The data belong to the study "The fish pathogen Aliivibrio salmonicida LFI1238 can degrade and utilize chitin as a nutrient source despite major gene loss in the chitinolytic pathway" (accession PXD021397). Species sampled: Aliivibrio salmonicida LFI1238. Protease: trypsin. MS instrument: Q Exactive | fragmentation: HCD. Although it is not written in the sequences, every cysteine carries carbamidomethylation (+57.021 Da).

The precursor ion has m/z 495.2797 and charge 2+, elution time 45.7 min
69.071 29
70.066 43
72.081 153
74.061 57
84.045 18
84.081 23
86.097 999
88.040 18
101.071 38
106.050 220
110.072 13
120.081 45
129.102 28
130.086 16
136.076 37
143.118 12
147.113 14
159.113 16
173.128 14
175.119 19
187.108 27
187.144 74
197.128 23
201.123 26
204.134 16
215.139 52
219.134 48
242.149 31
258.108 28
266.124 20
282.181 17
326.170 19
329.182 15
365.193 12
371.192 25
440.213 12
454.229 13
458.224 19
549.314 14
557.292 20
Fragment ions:
* 106.050 = y1
* 219.134 = y2
* 187.108 = b2
* 557.292 = b5
* 88.040 = y1-H2O
* 201.123 = y2-H2O
* 282.181 = b3-H2O
* 159.113 = a2
* 187.144 = internal LT-CO
* 197.128 = internal LT-H2O
* 215.139 = internal LT
* 242.149 = internal LQ
* 258.108 = internal QE
* 329.182 = internal SLQ
* 371.192 = internal LQE
* 458.224 = internal SLQE
* 72.081 = imm(V)
* 74.061 = imm(T)
* 84.045 = imm(E-H2O)
* 86.097 = imm(L/I)
* 101.071 = imm(Q)
Suggested sequence: VSLQELTIS
Est. probability: 0.99
PTMs: none; Chemical formula: C43H76N10O16; Error: +0.8 ppm; Matched intensity: 83%; Cleavages seen: 4 of 8; Protein's organism: Aliivibrio salmonicida; Neutral mass: 988.545 Da; Order not shown by the fragments: V1-S2, L3-E5, L6-T7